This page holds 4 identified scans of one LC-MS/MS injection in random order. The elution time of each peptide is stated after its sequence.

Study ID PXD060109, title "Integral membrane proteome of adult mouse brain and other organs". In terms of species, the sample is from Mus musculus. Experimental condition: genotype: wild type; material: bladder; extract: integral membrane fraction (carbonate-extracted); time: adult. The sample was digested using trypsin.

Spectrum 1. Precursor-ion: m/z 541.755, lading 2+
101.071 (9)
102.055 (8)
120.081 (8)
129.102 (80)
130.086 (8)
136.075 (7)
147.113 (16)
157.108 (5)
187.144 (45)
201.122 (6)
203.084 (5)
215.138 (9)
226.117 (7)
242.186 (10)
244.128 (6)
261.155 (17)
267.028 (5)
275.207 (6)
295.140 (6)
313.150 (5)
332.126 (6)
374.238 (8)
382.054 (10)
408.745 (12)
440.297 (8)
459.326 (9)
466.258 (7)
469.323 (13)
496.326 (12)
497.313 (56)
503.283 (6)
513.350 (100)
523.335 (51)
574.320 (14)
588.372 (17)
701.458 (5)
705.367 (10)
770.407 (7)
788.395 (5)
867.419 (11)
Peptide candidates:
  C[+47.9847]DDLEALKK (prob. 90%)
Identified fragments: y_1-H2O+ (129.102); y_5+ (588.372); y_1+ (147.113); y_7++ (408.745); b_3+ (382.054); y_4+ (459.326); y_1-NH3+ (130.086); E immonium (102.055); y_8++ (466.258); y_2+ (275.207); b_2+ (267.028); y_6+ (701.458)
Elution time: 54.8 minutes

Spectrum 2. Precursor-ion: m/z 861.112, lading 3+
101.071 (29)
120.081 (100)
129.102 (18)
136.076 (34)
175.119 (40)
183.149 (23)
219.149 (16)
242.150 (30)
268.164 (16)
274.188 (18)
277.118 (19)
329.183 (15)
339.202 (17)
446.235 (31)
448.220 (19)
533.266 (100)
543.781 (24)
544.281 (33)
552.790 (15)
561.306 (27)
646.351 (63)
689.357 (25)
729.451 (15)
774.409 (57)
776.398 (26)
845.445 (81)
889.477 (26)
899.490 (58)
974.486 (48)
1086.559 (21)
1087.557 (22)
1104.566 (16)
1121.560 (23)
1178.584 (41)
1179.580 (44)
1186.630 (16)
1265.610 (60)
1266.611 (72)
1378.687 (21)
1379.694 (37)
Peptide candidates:
  YGVQLSQIQSVISGFEAQLSD[+57.0215]VR (prob. 90%)
Identified fragments: y_4+ (533.266); F immonium (120.081); y_7+ (845.445); y_11+ isotope (1266.611); y_5+ (646.351); y_11+ (1265.610); y_6+ (774.409); y_8+ (974.486); y_10+ isotope (1179.580); y_10+ (1178.584); y_1+ (175.119); Y immonium (136.076); b_5-NH3+ (544.281); y_3+ (446.235); int QL (242.150); Q immonium (101.071); b_5+ (561.306); b_7+ (776.398); b_8+ (889.477); y_9+ (1121.560); b_10-NH3+ (1087.557); b_10-H2O+ (1086.559); y_12+ (1378.687); b_4+ (448.220); int FE (277.118); y_2+ (274.188); b_10+ (1104.566); int QLS (329.183)
Elution time: 145.0 minutes

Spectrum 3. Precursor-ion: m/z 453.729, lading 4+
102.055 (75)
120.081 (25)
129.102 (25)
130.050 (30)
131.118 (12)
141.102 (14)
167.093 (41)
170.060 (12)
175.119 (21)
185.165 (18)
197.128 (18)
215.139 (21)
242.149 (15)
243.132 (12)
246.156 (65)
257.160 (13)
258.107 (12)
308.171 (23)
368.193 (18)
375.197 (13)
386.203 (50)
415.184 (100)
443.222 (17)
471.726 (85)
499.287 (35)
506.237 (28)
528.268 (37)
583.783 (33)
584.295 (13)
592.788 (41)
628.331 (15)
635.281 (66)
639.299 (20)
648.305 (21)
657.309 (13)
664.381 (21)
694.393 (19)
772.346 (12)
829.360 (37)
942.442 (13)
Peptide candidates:
  KQELEEILH[+57.0215]EMEAR (prob. 90%)
Identified fragments: y_6++ (415.184); y_7++ (471.726); E immonium (102.055); y_5+ (635.281); y_2+ (246.156); b_3+ (386.203); y_9++ (592.788); y_8++ (528.268); y_6+ (829.360); b_4+ (499.287); y_9-H2O++ (583.783); y_4+ (506.237); int LH[+57.0215] (308.171); y_1+ (175.119); y_10-H2O++ (648.305); int EL-CO (215.139); b_3-H2O+ (368.193); b_5+ (628.331); y_3+ (375.197); b_2+ (257.160); y_7+ (942.442); y_10++ (657.309); int EL (243.132); int QE (258.107)
Elution time: 111.3 minutes

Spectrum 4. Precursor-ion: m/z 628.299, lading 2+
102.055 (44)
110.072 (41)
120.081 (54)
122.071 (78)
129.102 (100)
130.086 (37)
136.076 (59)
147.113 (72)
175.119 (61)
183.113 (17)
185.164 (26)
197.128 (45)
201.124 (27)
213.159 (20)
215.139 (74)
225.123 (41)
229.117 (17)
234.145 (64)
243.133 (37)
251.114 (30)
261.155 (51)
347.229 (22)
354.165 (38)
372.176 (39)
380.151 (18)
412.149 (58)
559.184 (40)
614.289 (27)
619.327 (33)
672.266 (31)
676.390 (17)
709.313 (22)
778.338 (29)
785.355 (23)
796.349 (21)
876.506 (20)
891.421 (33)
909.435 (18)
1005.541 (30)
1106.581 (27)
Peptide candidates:
  ELEVLLM[+15.9949]C[+47.9847]NK (prob. 90%)
Identified fragments: y_1-H2O+ (129.102); a_2+ (215.139); y_1+ (147.113); y_3+ (412.149); y_2+ (261.155); a_1+ (102.055); b_2-H2O+ (225.123); y_4+ (559.184); b_3+ (372.176); b_3-H2O+ (354.165); y_1-NH3+ (130.086); b_2+ (243.133); y_5+ (672.266); y_6+ (785.355)
Elution time: 89.3 minutes